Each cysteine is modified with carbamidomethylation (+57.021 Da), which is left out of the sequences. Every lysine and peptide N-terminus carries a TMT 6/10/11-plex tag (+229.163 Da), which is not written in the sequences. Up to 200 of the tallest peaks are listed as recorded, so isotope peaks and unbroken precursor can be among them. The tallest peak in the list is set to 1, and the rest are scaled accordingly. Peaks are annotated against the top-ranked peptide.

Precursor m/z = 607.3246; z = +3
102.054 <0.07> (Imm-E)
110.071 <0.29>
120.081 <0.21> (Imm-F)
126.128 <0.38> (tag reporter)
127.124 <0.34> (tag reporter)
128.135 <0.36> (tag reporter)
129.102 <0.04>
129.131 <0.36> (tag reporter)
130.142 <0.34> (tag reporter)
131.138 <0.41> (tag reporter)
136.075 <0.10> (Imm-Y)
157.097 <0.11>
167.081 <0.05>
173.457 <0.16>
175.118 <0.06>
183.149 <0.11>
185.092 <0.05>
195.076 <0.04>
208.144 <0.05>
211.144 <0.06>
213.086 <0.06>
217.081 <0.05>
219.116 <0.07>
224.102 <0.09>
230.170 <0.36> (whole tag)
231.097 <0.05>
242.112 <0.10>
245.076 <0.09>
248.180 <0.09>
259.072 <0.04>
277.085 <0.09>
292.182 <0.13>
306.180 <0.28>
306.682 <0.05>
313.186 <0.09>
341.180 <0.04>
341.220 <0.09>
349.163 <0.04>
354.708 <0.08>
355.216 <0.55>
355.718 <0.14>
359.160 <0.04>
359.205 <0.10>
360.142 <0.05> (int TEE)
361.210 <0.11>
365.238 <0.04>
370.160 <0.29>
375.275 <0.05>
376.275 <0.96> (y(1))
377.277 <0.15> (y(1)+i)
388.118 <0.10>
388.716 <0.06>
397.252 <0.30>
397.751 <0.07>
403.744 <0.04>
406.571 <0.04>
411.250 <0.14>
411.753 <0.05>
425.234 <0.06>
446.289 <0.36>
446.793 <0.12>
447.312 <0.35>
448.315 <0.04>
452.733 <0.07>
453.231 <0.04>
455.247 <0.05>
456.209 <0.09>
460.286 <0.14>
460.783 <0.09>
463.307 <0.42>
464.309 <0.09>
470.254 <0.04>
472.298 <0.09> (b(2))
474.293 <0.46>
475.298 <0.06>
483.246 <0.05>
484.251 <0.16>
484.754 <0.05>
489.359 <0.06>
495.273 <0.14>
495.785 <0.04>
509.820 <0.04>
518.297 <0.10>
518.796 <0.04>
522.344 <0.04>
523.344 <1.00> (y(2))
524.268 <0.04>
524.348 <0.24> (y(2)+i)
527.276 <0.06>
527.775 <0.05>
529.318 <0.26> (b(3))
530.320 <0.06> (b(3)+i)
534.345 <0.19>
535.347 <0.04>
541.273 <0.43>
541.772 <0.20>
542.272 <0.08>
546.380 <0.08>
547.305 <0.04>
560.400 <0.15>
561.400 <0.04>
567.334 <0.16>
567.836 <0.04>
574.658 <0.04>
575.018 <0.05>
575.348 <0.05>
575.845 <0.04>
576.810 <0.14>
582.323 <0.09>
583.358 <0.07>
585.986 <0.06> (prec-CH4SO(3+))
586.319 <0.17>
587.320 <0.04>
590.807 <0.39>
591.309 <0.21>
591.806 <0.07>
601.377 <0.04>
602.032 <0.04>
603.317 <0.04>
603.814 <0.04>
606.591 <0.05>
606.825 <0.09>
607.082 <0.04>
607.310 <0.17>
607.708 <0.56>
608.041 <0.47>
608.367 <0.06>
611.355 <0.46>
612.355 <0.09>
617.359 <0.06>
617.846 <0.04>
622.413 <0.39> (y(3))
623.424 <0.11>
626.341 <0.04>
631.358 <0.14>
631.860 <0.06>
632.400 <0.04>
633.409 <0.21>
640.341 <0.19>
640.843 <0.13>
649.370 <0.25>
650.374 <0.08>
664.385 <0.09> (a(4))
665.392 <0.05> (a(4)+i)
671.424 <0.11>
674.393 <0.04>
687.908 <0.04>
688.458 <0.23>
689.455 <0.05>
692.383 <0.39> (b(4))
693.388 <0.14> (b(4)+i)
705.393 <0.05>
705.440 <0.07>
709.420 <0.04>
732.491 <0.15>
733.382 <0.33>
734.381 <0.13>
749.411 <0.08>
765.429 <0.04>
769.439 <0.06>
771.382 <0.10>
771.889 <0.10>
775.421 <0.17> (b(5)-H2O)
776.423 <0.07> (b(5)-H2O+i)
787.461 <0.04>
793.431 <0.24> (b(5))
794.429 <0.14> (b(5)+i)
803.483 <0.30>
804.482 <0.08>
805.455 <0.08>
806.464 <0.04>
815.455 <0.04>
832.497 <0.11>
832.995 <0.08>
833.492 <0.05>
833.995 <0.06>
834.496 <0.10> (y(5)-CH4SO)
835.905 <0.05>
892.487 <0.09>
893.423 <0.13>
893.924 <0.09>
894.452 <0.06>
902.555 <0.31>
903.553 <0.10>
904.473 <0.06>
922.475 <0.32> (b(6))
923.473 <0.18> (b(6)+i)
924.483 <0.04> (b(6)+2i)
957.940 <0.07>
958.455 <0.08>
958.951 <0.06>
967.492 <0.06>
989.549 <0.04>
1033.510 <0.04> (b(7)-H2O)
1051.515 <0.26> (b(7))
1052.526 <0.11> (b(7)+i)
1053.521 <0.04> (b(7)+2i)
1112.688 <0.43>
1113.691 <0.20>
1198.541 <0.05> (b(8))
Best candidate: ELGYTEEM[Oxidation]VFK
Reliability: 99%
Modified residues: oxidation on M8; Elemental formula: C77[13C]8H132N14[15N]2O25S; Intensity explained: 32%; Backbone bonds with an ion: 9 of 10; From protein: NADH-cytochrome b5 reductase-like protein (CBR2, P83291); Residues: 317-327; Observed mass: 1818.952 Da

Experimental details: Derived from Arabidopsis thaliana. Conditions of this sample: material: seedling. Digestion: trypsin. MS2 spectra: HCD, acquired on Q Exactive.